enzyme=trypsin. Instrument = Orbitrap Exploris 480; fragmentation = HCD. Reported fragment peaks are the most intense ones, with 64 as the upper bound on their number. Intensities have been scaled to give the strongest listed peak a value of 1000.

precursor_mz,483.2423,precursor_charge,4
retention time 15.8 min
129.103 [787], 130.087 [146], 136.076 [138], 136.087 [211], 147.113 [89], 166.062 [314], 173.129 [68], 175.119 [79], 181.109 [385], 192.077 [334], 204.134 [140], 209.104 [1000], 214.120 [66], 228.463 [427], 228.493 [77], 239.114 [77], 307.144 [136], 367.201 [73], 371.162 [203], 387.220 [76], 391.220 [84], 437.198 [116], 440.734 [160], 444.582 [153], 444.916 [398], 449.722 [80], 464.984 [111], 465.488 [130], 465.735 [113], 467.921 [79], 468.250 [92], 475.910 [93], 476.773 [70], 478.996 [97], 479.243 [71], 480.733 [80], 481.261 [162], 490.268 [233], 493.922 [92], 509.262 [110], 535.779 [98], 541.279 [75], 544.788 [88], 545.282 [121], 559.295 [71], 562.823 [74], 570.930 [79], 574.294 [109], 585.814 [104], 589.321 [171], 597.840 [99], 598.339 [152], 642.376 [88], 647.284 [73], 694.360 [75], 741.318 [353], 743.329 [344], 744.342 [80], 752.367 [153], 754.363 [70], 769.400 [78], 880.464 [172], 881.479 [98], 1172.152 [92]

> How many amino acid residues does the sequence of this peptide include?
The peptide has 17 residues.

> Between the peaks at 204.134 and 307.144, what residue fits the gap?
gap=103.010; residue=cysteine (C); residue mass=103.009

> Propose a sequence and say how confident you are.
1) AHTVRHEEKVPCHVCGK, almost certain, 99%

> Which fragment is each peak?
[(209.104, "b2"), (129.103, "y1-H2O"), (181.109, "a2"), (743.329, "y7"), (752.367, "y13-H2O^2"), (130.087, "y1-NH3"), (204.134, "y2"), (307.144, "y3"), (465.488, "y16^4"), (437.198, "int VPCH"), (465.735, "y16^4 13C"), (585.814, "b10-NH3^2"), (535.779, "b9-H2O^2"), (478.996, "parent-NH3^4"), (147.113, "y1"), (544.788, "b9^2"), (480.733, "b8^2"), (694.360, "b12^2"), (479.243, "parent-NH3^4 13C"), (754.363, "b13-NH3^2")]